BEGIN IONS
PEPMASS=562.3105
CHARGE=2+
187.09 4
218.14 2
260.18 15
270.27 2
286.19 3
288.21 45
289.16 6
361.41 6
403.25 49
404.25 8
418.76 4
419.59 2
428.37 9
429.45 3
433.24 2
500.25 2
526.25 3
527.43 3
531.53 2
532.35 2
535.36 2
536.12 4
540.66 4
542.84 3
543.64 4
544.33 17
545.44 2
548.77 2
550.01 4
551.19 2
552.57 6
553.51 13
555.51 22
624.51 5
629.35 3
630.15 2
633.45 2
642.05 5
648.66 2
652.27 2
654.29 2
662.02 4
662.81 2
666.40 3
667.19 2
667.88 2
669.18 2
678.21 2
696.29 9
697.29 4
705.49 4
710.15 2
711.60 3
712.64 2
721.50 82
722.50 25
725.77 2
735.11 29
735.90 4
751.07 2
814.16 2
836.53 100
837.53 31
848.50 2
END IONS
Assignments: y4 (428.37), y5 (527.43), y6 (624.51), y7 (721.50), y8 (836.53), b2 (288.21), b3 (403.25), b4 (500.25), b6 (696.29), b2-H2O (270.27), a2 (260.18), p-H2O^2 (553.51), b3+i (404.25), y4+i (429.45), b6+i (697.29), y7+i (722.50), y8+i (837.53)
Possible identities: {"TWDPPVPLAK": "firm, 99%"}
Chemical formula: C54H82N12O14; Intensity explained: 68%; Bond coverage: 5 of 9; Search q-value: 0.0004; Observed mass: 1122.606 Da

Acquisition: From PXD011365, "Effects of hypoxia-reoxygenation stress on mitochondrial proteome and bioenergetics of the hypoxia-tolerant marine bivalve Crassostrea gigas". The material is from Magallana gigas. The sample: material: gill mitochondria; extract: phosphoprotein-enriched mitochondrial proteins. The digestion used trypsin. Fragments were measured at unit resolution, so match them within 0.5 m/z.